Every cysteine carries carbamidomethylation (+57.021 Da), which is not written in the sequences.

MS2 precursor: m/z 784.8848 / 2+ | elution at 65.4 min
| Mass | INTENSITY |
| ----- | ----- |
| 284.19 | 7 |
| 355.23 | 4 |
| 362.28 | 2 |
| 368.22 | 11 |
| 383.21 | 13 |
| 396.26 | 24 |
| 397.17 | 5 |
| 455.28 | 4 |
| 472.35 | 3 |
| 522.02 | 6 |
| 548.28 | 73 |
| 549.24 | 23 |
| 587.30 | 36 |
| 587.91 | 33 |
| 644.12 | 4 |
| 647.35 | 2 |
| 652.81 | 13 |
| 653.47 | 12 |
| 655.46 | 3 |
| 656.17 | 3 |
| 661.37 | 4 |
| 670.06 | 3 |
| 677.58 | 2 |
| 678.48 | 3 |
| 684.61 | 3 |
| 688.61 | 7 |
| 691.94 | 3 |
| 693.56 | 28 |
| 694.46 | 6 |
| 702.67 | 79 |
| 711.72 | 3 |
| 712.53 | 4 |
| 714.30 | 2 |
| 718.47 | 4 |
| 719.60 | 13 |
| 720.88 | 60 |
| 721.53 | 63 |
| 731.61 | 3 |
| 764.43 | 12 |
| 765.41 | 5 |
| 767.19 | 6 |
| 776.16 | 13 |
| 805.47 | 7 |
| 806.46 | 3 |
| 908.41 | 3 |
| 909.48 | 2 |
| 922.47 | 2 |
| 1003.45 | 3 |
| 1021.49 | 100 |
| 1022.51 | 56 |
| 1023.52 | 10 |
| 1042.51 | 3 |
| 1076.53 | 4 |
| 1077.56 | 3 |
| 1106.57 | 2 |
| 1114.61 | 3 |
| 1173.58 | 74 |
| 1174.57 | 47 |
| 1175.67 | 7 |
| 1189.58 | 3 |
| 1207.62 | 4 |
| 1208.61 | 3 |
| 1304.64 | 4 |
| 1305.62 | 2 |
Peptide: M[Oxidation]TITSERSVPADVF
Confidence in the match: 0.99
Competing matches: -
Mods: oxidation on M1 | Precursor mass error: -0.1 ppm | Matched intensity: 43% | Backbone bonds with an ion: 5 of 13 | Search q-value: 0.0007 | Protein: EGF-containing fibulin-like extracellular matrix protein 2 (EFEMP2, O95967) | Taxon: Homo sapiens
Ion assignments: y5 = 548.28 | y5 isotope = 549.24 | y6 = 647.35 | b12 2+ = 652.81 | b6-H2O = 661.37 | b13-H2O 2+ = 693.56 | b13 2+ or y13-H2O 2+ = 702.67 | p-H2O 2+ = 776.16 | b8 = 922.47 | b9-H2O = 1003.45 | b9 = 1021.49 | b9 isotope = 1022.51 | y10 = 1106.57 | y11 = 1207.62 | y11 isotope = 1208.61 | b12 = 1304.64 | b12 isotope = 1305.62

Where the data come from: Sample source (organism): Homo sapiens. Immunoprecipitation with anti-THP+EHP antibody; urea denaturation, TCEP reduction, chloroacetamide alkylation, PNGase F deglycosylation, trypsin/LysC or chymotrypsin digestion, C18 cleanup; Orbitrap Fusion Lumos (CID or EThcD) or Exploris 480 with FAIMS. Sample details: method: Orbitrap Fusion Lumos, chymotrypsin digest, CID. Proteolysis: chymotrypsin. Spectra were acquired by CID fragmentation. Fragment tolerance: 0.5 m/z.